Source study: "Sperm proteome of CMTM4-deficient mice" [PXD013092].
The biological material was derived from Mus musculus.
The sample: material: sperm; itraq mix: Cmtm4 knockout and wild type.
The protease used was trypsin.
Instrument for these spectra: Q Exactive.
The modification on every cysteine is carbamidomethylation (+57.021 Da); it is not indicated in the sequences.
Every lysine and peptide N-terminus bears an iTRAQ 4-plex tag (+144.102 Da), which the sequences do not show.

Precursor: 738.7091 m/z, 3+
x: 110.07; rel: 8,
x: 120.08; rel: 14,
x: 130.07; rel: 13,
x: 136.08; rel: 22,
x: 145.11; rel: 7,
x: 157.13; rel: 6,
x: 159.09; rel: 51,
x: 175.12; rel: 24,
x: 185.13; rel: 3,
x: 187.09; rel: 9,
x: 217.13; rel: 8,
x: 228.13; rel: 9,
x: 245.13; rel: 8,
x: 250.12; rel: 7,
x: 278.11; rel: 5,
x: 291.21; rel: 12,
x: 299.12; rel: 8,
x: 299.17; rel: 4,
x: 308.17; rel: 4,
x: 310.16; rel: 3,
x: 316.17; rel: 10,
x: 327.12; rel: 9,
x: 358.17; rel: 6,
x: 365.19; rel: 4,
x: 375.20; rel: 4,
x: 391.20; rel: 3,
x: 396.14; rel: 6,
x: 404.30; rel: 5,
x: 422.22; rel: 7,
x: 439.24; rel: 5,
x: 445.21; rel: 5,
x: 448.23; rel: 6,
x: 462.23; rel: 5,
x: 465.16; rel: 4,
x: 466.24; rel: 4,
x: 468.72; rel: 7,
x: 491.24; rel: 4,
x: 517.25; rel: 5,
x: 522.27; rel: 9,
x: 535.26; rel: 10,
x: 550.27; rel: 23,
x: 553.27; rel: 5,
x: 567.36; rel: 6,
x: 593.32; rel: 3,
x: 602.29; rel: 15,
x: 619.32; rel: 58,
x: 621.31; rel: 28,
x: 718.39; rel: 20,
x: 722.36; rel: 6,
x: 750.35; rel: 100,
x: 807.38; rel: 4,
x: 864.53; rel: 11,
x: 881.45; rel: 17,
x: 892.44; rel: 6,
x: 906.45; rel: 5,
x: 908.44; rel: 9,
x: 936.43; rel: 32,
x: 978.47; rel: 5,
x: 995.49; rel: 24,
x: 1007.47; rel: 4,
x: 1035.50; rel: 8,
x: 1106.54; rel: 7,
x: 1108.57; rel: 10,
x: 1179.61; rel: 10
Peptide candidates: {"YNQAEWVALNYVPFAER": "confident"}
Modifications: only the fixed ones
Formula: C101[13C]3H148N25[15N]O28
Calculated monoisotopic mass: 2213.1027 Da
Mass error: +1.2 ppm
Cleavages seen: 14 of 16
Precursor neutral mass: 2213.105 Da
Annotated peaks:
x: 110.07; rel: 8; id: unassigned,
x: 120.08; rel: 14; id: imm. F,
x: 130.07; rel: 13; id: unassigned,
x: 136.08; rel: 22; id: imm. Y,
x: 145.11; rel: 7; id: whole tag,
x: 157.13; rel: 6; id: int AL-CO,
x: 159.09; rel: 51; id: imm. W,
x: 175.12; rel: 24; id: y1,
x: 185.13; rel: 3; id: int AL,
x: 187.09; rel: 9; id: unassigned,
x: 217.13; rel: 8; id: int PF-CO,
x: 228.13; rel: 9; id: int LN,
x: 245.13; rel: 8; id: int PF,
x: 250.12; rel: 7; id: int NY-CO,
x: 278.11; rel: 5; id: int NY,
x: 291.21; rel: 12; id: unassigned,
x: 299.12; rel: 8; id: unassigned,
x: 299.17; rel: 4; id: int ALN,
x: 308.17; rel: 4; id: b1,
x: 310.16; rel: 3; id: y5 2+,
x: 316.17; rel: 10; id: int PFA,
x: 327.12; rel: 9; id: unassigned,
x: 358.17; rel: 6; id: y3-NH3,
x: 365.19; rel: 4; id: unassigned,
x: 375.20; rel: 4; id: y3,
x: 391.20; rel: 3; id: int LNY,
x: 396.14; rel: 6; id: unassigned,
x: 404.30; rel: 5; id: unassigned,
x: 422.22; rel: 7; id: b2,
x: 439.24; rel: 5; id: unassigned,
x: 445.21; rel: 5; id: int PFAE,
x: 448.23; rel: 6; id: unassigned,
x: 462.23; rel: 5; id: int ALNY,
x: 465.16; rel: 4; id: unassigned,
x: 466.24; rel: 4; id: unassigned,
x: 468.72; rel: 7; id: unassigned,
x: 491.24; rel: 4; id: unassigned,
x: 517.25; rel: 5; id: unassigned,
x: 522.27; rel: 9; id: unassigned,
x: 535.26; rel: 10; id: unassigned,
x: 550.27; rel: 23; id: b3,
x: 553.27; rel: 5; id: unassigned,
x: 567.36; rel: 6; id: unassigned,
x: 593.32; rel: 3; id: a4,
x: 602.29; rel: 15; id: y5-NH3,
x: 619.32; rel: 58; id: y5,
x: 621.31; rel: 28; id: b4,
x: 718.39; rel: 20; id: y6,
x: 722.36; rel: 6; id: a5,
x: 750.35; rel: 100; id: b5,
x: 807.38; rel: 4; id: unassigned,
x: 864.53; rel: 11; id: unassigned,
x: 881.45; rel: 17; id: y7,
x: 892.44; rel: 6; id: unassigned,
x: 906.45; rel: 5; id: unassigned,
x: 908.44; rel: 9; id: a6,
x: 936.43; rel: 32; id: b6,
x: 978.47; rel: 5; id: y8-NH3,
x: 995.49; rel: 24; id: y8,
x: 1007.47; rel: 4; id: unassigned,
x: 1035.50; rel: 8; id: b7,
x: 1106.54; rel: 7; id: b8,
x: 1108.57; rel: 10; id: y9,
x: 1179.61; rel: 10; id: y10